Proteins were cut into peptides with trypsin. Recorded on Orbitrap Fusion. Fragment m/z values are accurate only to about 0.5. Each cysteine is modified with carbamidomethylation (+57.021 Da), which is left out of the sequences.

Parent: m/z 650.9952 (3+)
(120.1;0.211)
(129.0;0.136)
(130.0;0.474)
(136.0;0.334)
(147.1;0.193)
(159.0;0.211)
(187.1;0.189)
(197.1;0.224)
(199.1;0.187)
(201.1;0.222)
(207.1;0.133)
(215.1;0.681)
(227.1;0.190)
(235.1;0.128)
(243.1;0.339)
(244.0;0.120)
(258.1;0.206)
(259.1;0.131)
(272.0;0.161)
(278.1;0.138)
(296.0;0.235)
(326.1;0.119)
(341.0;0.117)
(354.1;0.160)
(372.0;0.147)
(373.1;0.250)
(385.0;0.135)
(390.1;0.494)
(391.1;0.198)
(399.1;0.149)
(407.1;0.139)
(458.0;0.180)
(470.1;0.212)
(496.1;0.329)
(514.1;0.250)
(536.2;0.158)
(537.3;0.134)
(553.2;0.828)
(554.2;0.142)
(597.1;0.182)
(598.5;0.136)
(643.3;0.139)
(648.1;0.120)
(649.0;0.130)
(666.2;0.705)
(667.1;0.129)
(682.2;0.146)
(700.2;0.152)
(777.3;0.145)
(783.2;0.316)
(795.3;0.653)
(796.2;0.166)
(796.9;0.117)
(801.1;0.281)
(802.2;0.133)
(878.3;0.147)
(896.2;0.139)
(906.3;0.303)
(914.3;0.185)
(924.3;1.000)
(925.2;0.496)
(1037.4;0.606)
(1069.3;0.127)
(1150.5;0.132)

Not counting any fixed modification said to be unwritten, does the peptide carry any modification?
No, nothing to report.

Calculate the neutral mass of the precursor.
Result 1949.964 Da; calc: (m/z − 1.00728) × 3.

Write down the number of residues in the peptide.
16 amino acid residues.

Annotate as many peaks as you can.
136.0 [imm(Y)] | 159.0 [imm(W)] | 215.1 [a2+] | 243.1 [b2+] | 296.0 [b3-H2O+] | 372.0 [y3-H2O+] | 385.0 [b4+] | 390.1 [y3+] | 496.1 [b5-H2O+] | 514.1 [b5+] | 553.2 [y4+] | 554.2 [y4+ M+1] | 643.3 [b11++] | 666.2 [y5+] | 667.1 [y5+ M+1] | 682.2 [b6-H2O+] | 700.2 [b6+] | 783.2 [b7-H2O+] | 795.3 [y6+] | 796.2 [y6+ M+1] | 801.1 [b7+] | 802.2 [b7+ M+1] | 906.3 [y7-H2O+] | 914.3 [b8+] | 924.3 [y7+] | 925.2 [y7+ M+1] | 1037.4 [y8+] | 1150.5 [y9+]

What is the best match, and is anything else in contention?
ELAAEWTLIEELYNEK
Probability correct: 99%

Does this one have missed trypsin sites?
Missed cleavages: none.

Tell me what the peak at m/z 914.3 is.
m/z 914.3 is b8+: the first 8 residues (ELAAEWTL), charge 1+.

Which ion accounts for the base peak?
The peak at m/z 924.3 comes from y7+, that is, the last 7 residues (EELYNEK), charge 1+.

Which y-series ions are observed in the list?
y3, y4, y5, y6, y7, y8 and y9.